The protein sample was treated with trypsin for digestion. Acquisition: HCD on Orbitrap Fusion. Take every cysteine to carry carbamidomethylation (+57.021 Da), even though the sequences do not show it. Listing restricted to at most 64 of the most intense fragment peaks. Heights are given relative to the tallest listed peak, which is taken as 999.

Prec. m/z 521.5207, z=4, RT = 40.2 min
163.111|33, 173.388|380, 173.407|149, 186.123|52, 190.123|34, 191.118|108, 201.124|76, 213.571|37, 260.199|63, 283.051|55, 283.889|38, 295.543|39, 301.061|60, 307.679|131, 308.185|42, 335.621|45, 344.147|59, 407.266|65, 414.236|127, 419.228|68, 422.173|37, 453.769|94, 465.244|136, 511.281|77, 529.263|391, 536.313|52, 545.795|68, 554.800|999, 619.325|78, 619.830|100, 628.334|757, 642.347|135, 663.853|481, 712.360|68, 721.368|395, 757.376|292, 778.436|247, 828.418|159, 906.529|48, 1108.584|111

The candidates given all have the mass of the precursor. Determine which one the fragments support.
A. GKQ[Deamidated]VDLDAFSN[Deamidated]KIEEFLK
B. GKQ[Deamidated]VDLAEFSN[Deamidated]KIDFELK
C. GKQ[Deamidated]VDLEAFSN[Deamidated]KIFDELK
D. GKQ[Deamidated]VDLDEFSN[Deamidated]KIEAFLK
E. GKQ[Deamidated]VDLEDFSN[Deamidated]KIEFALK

Final answer: A, GKQ[Deamidated]VDLDAFSN[Deamidated]KIEEFLK. Matched fragment ions of the b and y series: 19 for A, 7 for B, 6 for C, 9 for D and 6 for E.

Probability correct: 95%
Marked peaks: b2 at 186.123, y2 at 260.199, int. Q[Deamidated]VD at 344.147, y3 at 407.266, b4 at 414.236, y10^3+ at 419.228, y7^2+ at 453.769, y8^2+ at 511.281, b5 at 529.263, y4 at 536.313, y9-H2O^2+ at 545.795, y9^2+ at 554.800, y10-H2O^2+ at 619.325, y10-NH3^2+ at 619.830, y10^2+ at 628.334, b6 at 642.347, y11^2+ at 663.853, y12-H2O^2+ at 712.360, y12^2+ at 721.368, b7 at 757.376, y6 at 778.436, b8 at 828.418, y7 at 906.529, y9 at 1108.584